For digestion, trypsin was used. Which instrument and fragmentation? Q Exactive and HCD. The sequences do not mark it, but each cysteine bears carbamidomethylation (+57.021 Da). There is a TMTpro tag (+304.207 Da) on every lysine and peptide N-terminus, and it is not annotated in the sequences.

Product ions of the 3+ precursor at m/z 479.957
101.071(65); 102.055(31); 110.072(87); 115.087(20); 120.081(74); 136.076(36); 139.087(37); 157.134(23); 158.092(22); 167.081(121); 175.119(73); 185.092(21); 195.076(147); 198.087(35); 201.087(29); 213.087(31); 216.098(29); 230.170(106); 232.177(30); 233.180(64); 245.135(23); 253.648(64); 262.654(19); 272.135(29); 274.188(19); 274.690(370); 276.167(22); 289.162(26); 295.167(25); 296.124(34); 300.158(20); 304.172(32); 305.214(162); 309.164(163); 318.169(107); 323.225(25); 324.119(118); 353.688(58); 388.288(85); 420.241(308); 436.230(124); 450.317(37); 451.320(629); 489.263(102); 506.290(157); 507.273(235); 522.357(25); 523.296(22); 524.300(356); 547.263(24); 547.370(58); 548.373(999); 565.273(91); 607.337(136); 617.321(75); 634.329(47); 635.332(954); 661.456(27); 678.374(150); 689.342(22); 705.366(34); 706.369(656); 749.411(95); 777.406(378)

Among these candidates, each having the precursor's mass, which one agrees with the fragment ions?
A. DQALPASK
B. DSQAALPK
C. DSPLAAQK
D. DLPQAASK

It is B, DSQAALPK. Matching the b and y ions to the spectrum gives 2 for A, 9 for B, 3 for C and 2 for D.

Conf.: almost certain, 99%
Peak identities: 101.071: imm Q, 198.087: int(SQ-H2O), 216.098: int(SQ), 274.690: y2++, 305.214: cleaved tag, 420.241: b1, 451.320: y1, 489.263: b2-H2O, 507.273: b2, 548.373: y2, 607.337: a3, 617.321: b3-H2O, 635.332: b3, 661.456: y3, 678.374: a4, 689.342: b4-NH3, 706.369: b4, 749.411: a5, 777.406: b5